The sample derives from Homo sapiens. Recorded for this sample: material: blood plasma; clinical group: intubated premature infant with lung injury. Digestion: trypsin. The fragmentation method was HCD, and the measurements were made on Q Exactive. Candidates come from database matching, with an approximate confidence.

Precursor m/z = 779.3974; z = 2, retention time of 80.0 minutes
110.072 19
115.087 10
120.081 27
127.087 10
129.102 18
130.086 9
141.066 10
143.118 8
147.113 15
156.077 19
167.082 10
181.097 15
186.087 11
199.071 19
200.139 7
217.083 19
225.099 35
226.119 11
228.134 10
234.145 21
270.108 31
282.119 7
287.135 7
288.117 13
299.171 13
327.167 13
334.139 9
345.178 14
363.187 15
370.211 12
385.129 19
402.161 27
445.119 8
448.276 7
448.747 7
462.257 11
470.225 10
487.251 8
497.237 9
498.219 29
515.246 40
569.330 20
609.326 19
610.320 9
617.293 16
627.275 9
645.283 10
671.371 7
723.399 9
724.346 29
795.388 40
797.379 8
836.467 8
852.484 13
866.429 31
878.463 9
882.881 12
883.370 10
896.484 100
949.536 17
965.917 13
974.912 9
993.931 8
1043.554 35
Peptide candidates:
* DTANLFPQTSLTLH: near certain
Chemical formula: C69H108N18O23; Explained intensity: 50%; Backbone bonds with an ion: 8 of 13; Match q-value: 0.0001; From protein: Ceruloplasmin (CP, P00450); Position in protein: 673-686; Protein's organism: Homo sapiens
Identified fragments: 110.072 = immonium H, 120.081 = immonium F, 156.077 = y1, 186.087 = internal-AN, 199.071 = b2-18, 200.139 = internal-NL-28, 217.083 = b2, 226.119 = internal-PQ, 228.134 = internal-NL, 270.108 = b3-18, 287.135 = internal-TAN, 288.117 = b3, 299.171 = internal-ANL, 327.167 = internal-PQT, 370.211 = y3, 385.129 = b4-17, 402.161 = b4, 448.747 = y8(2+), 487.251 = a5, 497.237 = b5-18, 498.219 = b5-17, 515.246 = b5, 645.283 = b6-17, 671.371 = y6, 878.463 = y8-18, 896.484 = y8, 1043.554 = y9